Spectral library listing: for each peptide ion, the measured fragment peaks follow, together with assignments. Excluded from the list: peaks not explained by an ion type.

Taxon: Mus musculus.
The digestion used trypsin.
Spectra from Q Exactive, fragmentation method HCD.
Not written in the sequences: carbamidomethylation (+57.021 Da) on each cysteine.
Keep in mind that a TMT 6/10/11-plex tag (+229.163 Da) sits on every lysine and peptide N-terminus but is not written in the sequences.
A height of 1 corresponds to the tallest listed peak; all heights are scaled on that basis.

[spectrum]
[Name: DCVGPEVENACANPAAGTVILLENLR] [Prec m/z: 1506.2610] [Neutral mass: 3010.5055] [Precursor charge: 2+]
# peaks
x=141.102 y=0.06 internal-PA-CO
x=155.082 y=0.07 internal-GP
x=158.093 y=0.11 y1-NH3
x=169.097 y=0.08 internal-PA
x=175.119 y=0.31 y1
x=183.113 y=0.05 internal-TV-H2O
x=199.108 y=0.07 internal-PE-CO
x=201.124 y=0.05 internal-TV
x=212.103 y=0.07 internal-NP
x=227.103 y=0.16 internal-PE
x=230.170 y=0.49 intact tag
x=240.134 y=0.07 internal-PAA
x=266.113 y=0.07 internal-GPE-H2O
x=284.124 y=0.07 internal-GPE
x=288.203 y=0.06 y2
x=326.171 y=0.07 internal-PEV
x=345.197 y=1.00 b1
x=346.118 y=0.03 internal-NAC
x=385.220 y=0.08 y3-NH3
x=402.246 y=0.29 y3
x=455.213 y=0.03 internal-PEVE
x=477.233 y=0.64 a2
x=505.228 y=0.90 b2
x=531.288 y=0.09 y4
x=576.302 y=0.52 a3
x=604.297 y=0.42 b3
x=644.372 y=0.14 y5
x=661.317 y=0.43 b4
x=757.458 y=0.14 y6
x=859.415 y=0.14 a6
x=870.537 y=0.10 y7
x=887.413 y=0.34 b6
x=958.486 y=0.07 a7
x=986.482 y=0.14 b7
x=1115.522 y=0.06 b8
x=1127.676 y=0.08 y10
x=1198.716 y=0.03 y11
x=1229.569 y=0.07 b9
x=1300.597 y=0.03 b10
x=1366.798 y=0.20 y13
x=1480.840 y=0.06 y14
Estimated confidence: 99%

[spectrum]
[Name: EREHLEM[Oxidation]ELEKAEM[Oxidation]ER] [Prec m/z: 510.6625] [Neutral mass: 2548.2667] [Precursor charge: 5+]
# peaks
x=102.056 y=0.31 Imm-E
x=110.072 y=0.15 Imm-H
x=112.087 y=0.07 Imm-R-NH3
x=158.093 y=0.13 y1-NH3
x=175.119 y=1.00 y1
x=230.170 y=0.55 intact tag
x=304.162 y=0.08 y2
x=322.682 y=0.12 b3²⁺
x=341.853 y=0.14 b6³⁺
x=382.697 y=0.11 b4-NH3²⁺
x=387.199 y=0.16 y3-CH4SO
x=390.864 y=0.22 b7³⁺
x=391.213 y=0.61 b4²⁺
x=447.754 y=0.30 b5²⁺
x=451.198 y=0.07 y3
x=472.771 y=0.34 y6-CH4SO²⁺
x=504.772 y=0.14 y6²⁺
x=512.275 y=0.83 b6²⁺
x=537.293 y=0.68 y7-CH4SO²⁺
x=569.293 y=0.24 y7²⁺
x=585.793 y=0.25 b7²⁺
x=587.277 y=0.11 y5-CH4SO
x=593.836 y=0.17 y8-CH4SO²⁺
x=625.835 y=0.08 y8²⁺
x=650.314 y=0.22 b8²⁺
x=687.385 y=0.10 internal-EKAE
Estimated confidence: 99%

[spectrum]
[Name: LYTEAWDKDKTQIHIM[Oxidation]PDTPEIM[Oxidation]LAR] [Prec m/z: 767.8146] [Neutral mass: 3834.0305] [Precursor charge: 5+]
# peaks
x=110.072 y=0.93 Imm-H
x=136.076 y=0.12 Imm-Y
x=159.092 y=0.09 Imm-W
x=175.119 y=0.30 y1
x=230.170 y=0.66 intact tag
x=296.124 y=0.15 internal-PDT-H2O
x=314.134 y=0.13 internal-PDT
x=315.260 y=0.10 a1
x=343.254 y=0.24 b1
x=359.240 y=0.12 y3
x=391.231 y=0.13 y7-CH4SO²⁺
x=423.231 y=0.21 y7²⁺
x=442.278 y=0.24 y4-CH4SO
x=506.318 y=0.13 b2
x=555.362 y=0.36 y5-CH4SO
x=587.375 y=0.10 internal-KTQ
x=607.367 y=0.11 b3
x=619.359 y=0.18 y5
x=680.382 y=0.10 b11³⁺
x=684.404 y=0.20 y6-CH4SO
x=723.071 y=0.66 b12³⁺
x=723.405 y=1.00 b12³⁺ M+1
x=736.407 y=0.25 b4
x=748.403 y=0.10 y6
x=760.766 y=0.43 b13³⁺
x=761.101 y=0.78 b13³⁺ M+1
x=781.456 y=0.69 y7-CH4SO
x=790.921 y=0.29 b9²⁺
x=806.453 y=0.41 b14³⁺
x=845.455 y=0.31 y7
x=882.505 y=0.36 y8-CH4SO
x=946.505 y=0.10 y8
x=997.526 y=0.09 b19³⁺
x=1084.100 y=0.09 b12²⁺
x=1094.585 y=0.39 y10-CH4SO
x=1108.547 y=0.13 b7
x=1158.578 y=0.12 y10
Estimated confidence: 99%